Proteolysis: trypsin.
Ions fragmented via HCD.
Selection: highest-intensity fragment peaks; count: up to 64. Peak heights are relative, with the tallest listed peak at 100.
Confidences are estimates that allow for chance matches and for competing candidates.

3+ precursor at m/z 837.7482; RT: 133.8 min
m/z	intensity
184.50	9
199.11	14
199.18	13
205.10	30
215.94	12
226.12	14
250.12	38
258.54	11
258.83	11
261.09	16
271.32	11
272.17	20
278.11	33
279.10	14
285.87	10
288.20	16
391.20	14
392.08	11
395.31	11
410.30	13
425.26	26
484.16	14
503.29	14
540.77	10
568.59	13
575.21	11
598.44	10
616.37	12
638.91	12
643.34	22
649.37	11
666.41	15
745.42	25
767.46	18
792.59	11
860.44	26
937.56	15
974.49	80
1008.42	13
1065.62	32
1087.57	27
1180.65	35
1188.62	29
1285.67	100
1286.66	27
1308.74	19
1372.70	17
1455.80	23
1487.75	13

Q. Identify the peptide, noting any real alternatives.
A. NYDQASVDYFKDQVATQIHIR
Est. probability: 0.99
Competing matches: none close

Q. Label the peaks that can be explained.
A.
250.12  a2
261.09  b2-17
278.11  b2
288.20  y2
425.26  y3
575.21  b5-17
649.37  y5-17
666.41  y5
767.46  y6
937.56  y8
1065.62  y9
1180.65  y10
1308.74  y11
1455.80  y12
Likely co-fragmented peptide: FGVSPTINDELSAGLR, 2+, precursor 838.44. Ions: b2 205.10, b4 391.20, y5 503.29, y6 616.37, y7 745.42, y8 860.44, y9 974.49, y10 1087.57, y11 1188.62, y12 1285.67, y13 1372.70